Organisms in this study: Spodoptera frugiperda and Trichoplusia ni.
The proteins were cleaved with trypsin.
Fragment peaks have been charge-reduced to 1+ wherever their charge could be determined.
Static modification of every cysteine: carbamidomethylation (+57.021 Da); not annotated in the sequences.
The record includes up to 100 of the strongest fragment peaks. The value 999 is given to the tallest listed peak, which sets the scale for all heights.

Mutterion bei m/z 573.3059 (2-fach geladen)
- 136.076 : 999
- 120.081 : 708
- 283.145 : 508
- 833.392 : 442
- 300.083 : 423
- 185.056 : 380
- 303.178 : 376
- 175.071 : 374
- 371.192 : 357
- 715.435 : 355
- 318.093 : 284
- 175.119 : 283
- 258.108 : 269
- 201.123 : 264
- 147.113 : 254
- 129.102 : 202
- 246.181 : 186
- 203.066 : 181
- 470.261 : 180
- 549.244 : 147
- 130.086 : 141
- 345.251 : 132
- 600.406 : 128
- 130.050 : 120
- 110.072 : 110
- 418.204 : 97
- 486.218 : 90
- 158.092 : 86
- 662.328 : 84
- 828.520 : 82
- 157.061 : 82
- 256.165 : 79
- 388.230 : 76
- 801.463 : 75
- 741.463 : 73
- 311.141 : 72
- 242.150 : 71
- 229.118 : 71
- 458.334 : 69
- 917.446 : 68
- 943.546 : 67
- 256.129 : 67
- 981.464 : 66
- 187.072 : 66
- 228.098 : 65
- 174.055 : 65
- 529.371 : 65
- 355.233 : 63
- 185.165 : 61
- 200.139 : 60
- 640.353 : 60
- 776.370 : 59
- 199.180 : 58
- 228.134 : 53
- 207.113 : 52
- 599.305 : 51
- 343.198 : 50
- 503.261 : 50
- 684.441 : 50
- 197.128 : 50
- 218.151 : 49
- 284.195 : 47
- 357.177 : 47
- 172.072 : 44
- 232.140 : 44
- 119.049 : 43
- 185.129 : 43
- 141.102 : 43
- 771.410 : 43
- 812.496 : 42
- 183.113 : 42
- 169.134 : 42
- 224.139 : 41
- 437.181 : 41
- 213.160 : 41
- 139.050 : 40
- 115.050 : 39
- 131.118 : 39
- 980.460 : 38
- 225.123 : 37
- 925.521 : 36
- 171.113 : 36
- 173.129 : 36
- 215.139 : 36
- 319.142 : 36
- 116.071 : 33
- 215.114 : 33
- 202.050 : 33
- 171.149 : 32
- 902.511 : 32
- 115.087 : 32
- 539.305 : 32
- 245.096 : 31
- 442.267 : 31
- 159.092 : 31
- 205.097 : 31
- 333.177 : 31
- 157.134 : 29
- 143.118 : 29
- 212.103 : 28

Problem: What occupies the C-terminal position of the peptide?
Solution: K, that is, lysine.

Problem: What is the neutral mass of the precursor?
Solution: The expression (m/z − 1.00728) × 2 evaluates to 1144.597 Da.

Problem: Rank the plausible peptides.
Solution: {"DSDIDAALVVK": "very strong, 99%"}

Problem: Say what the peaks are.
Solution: y1-H2O = 129.102; y1-NH3 = 130.086; y1 = 147.113; a2 = 175.071; b2-H2O = 185.056; b2 = 203.066; y2 = 246.181; internal-AAL = 256.165; internal-DAA = 258.108; internal-ALV = 284.195; b3-H2O = 300.083; b3 = 318.093; y3 = 345.251; internal-AALV = 355.233; internal-IDAA = 371.192; y4 = 458.334; y5 = 529.371; y6 = 600.406; y7 = 715.435; y8 = 828.520; y9 = 943.546

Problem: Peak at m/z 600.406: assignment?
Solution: The peak at m/z 600.406 comes from y6, that is, the last 6 residues (AALVVK), charge 1+.

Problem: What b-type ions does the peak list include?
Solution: b2 and b3.